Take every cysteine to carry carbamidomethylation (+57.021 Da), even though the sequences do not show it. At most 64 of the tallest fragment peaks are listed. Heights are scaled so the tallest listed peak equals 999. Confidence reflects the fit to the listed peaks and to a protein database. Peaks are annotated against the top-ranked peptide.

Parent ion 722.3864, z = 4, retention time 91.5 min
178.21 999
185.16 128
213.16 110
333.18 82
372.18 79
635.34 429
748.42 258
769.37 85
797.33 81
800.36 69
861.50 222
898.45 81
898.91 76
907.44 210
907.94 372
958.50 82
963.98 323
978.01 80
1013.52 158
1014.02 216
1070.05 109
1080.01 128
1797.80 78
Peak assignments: 635.34: y7 | 748.42: y8 +I | 861.50: y9 +L | 958.50: b8 | 907.44: b17²⁺ | 963.98: b18²⁺ +L | 1013.52: b19²⁺ +V | 1070.05: b20²⁺ +L | 898.45: b17-H2O²⁺ | 898.91: b17-NH3²⁺ | 185.16: internal LV-CO | 213.16: internal LV | 907.94: b17²⁺ M+1 | 1014.02: b19²⁺ M+1
Best hit: LK[+114.0429]AADPTFVMGHAMATGLVLIGTGSSVK
Confidence: 60%

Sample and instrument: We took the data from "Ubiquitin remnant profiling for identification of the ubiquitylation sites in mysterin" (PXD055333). The sample originates from Homo sapiens. Experimental condition: strain: HEK293T; material: cells; genotype: mysterin RING finger mutant (H4014N) overexpression; extract: K-ε-GG ubiquitin remnant peptide enrichment. enzyme=trypsin. The measurements used Orbitrap Fusion Lumos as the mass spectrometer and HCD for fragmentation.